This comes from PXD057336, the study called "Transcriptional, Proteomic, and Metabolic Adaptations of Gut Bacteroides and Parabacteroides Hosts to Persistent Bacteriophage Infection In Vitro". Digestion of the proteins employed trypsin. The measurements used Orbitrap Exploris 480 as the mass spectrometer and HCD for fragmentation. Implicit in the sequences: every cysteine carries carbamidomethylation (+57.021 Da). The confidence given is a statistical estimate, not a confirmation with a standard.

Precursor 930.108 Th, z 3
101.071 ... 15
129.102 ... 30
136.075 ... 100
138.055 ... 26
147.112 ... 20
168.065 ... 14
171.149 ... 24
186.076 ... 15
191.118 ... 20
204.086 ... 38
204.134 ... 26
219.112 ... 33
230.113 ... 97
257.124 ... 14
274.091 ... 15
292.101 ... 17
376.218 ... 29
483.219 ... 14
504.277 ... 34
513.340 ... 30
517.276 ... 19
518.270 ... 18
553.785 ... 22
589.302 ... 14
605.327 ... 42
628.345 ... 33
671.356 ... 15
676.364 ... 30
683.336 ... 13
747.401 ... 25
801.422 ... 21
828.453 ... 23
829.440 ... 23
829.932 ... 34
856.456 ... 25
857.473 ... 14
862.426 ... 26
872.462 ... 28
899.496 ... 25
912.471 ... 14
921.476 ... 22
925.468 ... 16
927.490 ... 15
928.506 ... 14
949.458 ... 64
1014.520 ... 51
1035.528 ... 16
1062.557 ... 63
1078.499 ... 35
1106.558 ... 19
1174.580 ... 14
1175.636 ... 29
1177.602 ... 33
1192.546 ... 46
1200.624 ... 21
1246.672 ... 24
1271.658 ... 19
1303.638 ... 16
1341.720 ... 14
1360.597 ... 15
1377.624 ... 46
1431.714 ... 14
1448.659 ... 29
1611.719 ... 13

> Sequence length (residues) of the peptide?
28 residues in total.

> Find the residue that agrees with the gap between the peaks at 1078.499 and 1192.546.
The step is 114.047; asparagine (N) has residue mass 114.043 and matches it.

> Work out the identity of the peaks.
147.112 -> y1 +K; 376.218 -> y3 +TQ; 504.277 -> y5 +GA; 605.327 -> y6 +T; 676.364 -> y7 +A; 747.401 -> y8 +A; 862.426 -> y9 +D; 949.458 -> y10 +S; 1078.499 -> y11 +E; 1192.546 -> y12 +N; 1377.624 -> y14 +GQ; 1448.659 -> y15 +A; 1611.719 -> y16 +Y; 219.112 -> b2 +AF; 517.276 -> b5 +LNA; 801.422 -> b8 +VNA; 872.462 -> b9 +A; 1035.528 -> b10 +Y; 1106.558 -> b11 +A; 1177.602 -> b12 +A; 129.102 -> y1-H2O; 1360.597 -> y14-NH3; 191.118 -> a2; 230.113 -> int(TQ); 257.124 -> int(NAA); 101.071 -> imm(Q); 136.075 -> imm(Y)

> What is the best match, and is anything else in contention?
AFLNAVNAAYAAYAGQNESDAATGATQK, near certain

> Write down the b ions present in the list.
b2, b5, b8, b9, b10, b11 and b12.

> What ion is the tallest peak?
The peak at m/z 136.075 comes from imm(Y), that is, the immonium ion of tyrosine.

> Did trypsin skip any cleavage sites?
There are none.

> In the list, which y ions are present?
y1, y3, y5, y6, y7, y8, y9, y10, y11, y12, y14, y15 and y16.